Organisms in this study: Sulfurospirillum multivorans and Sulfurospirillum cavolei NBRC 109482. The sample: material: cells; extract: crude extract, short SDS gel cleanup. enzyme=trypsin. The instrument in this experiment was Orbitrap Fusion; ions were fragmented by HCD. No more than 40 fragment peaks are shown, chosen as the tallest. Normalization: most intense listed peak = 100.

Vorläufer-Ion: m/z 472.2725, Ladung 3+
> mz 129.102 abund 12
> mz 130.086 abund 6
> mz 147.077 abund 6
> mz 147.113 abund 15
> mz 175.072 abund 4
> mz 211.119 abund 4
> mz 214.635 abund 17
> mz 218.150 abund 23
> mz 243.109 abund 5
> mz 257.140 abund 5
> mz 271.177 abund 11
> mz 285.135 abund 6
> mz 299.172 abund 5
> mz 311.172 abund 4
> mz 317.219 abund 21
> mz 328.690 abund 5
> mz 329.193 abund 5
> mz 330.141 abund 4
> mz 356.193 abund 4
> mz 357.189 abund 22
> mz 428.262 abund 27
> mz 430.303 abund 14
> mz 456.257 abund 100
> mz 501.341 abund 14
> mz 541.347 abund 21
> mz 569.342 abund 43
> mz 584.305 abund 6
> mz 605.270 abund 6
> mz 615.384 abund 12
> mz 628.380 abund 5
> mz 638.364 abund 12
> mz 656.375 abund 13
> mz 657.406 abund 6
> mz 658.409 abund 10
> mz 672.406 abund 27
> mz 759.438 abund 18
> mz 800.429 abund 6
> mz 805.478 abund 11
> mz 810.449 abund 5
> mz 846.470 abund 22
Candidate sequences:
* AREVISSGNALVAK | almost certain
Formula: C60H107N19O20
Calculated monoisotopic mass: 1413.7940 Da
Explained intensity: 85%
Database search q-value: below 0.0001
Order not shown by the fragments: A1-E3
Fragment ions: y1-H2O at 129.102, y1-NH3 at 130.086, int(SS-CO) at 147.077, y1 at 147.113, int(SS) at 175.072, b2-NH3 at 211.119, y2 at 218.150, int(GNA) at 243.109, int(NAL) at 299.172, y3 at 317.219, b6^2+ at 328.690, a3 at 329.193, int(SGNA) at 330.141, int(GNAL) at 356.193, b3 at 357.189, a4 at 428.262, y4 at 430.303, b4 at 456.257, y5 at 501.341, a5 at 541.347, b5 at 569.342, y6 at 615.384, a6 at 628.380, b6-H2O at 638.364, b6 at 656.375, y7 at 672.406, y8 at 759.438, b8 at 800.429, y9 at 846.470